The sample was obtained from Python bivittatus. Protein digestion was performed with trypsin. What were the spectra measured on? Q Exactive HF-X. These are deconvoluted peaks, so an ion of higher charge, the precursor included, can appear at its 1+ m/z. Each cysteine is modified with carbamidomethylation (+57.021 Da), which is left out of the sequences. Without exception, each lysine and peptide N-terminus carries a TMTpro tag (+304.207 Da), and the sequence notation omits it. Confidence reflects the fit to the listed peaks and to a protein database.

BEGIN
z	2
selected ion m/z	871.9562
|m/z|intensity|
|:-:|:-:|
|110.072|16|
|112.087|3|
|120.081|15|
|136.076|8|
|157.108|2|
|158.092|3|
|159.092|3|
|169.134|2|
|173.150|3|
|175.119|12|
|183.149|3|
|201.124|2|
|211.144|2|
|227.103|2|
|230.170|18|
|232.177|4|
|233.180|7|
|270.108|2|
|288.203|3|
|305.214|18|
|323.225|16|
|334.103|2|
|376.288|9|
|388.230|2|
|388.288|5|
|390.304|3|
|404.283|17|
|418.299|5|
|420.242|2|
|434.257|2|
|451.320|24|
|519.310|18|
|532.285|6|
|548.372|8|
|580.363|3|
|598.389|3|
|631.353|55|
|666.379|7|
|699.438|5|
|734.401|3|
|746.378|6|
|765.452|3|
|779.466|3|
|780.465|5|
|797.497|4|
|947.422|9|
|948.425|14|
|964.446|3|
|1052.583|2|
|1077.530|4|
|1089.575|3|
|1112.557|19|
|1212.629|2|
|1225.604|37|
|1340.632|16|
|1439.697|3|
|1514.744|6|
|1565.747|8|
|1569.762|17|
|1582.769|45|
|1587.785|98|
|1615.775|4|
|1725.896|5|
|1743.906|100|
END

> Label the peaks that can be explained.
y1 +R 175.119, y4 +GVG 388.230, y6 +GS 532.285, y7 +V 631.353, y8 +D 746.378, y9 +W(diox) 964.446, y10 +L 1077.530, b1 +V 404.283, b2 +D 519.310, b3 +F 666.379, b4 +L 779.466, b6 +W(diox)D 1112.557, y1-H2O 157.108, y1-NH3 158.092, y9-NH3 947.422, a1 376.288, Imm-R-NH3 112.087, Imm-F 120.081, Imm-W 159.092, cleaved tag 305.214

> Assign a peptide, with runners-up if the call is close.
VDFLW(diox)DVGSGVGR
Posterior probability: 0.90

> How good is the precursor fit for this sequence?
The calculated m/z equals 871.9553; accordingly, the error equals +1.1 ppm.

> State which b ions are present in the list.
b1, b2, b3, b4 and b6.

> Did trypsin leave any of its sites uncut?
Count: 0.

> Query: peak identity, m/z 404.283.
Ion b1 is the peak at m/z 404.283: the first residue (V), charge 1+.